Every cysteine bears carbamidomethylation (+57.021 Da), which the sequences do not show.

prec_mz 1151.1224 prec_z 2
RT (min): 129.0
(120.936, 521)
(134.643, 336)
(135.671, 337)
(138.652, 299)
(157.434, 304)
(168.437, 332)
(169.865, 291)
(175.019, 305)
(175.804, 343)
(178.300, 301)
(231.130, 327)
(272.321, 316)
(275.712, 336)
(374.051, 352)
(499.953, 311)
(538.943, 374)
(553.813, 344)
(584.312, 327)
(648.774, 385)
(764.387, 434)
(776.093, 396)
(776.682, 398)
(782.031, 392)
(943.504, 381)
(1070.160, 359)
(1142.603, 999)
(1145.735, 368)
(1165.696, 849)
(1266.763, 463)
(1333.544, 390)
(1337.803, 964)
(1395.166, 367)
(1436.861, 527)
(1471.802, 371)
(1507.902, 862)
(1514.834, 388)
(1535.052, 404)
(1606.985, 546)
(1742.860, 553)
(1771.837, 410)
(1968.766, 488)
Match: DYTDISVAVATPK[+100.0160]GLVTPVVR, 90%
Precursor error: +1.7 ppm | Bond coverage: 6 of 20 | From protein: Dihydrolipoyllysine-residue succinyltransferase component of 2-oxoglutarate dehydrogenase complex, mitochondrial (KGD2, P19262) | Position in protein: 324-344 | Observed mass: 2300.230 Da | Stretches of unproven order: D1-S6, P12-R21
Peak identities:
prec-NH3²⁺: 1142.603
y10: 1165.696
y11: 1266.763
y12: 1337.803
y13: 1436.861
y14: 1507.902
y15: 1606.985

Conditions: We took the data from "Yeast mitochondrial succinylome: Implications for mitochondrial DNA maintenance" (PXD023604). The sample is from Saccharomyces cerevisiae. Recorded for this sample: material: mitochondria (mitoplasts); genotype: wild type; extract: anti-succinyllysine enrichment. Proteins were digested with trypsin. Instrument = LTQ Orbitrap Elite; fragmentation = HCD.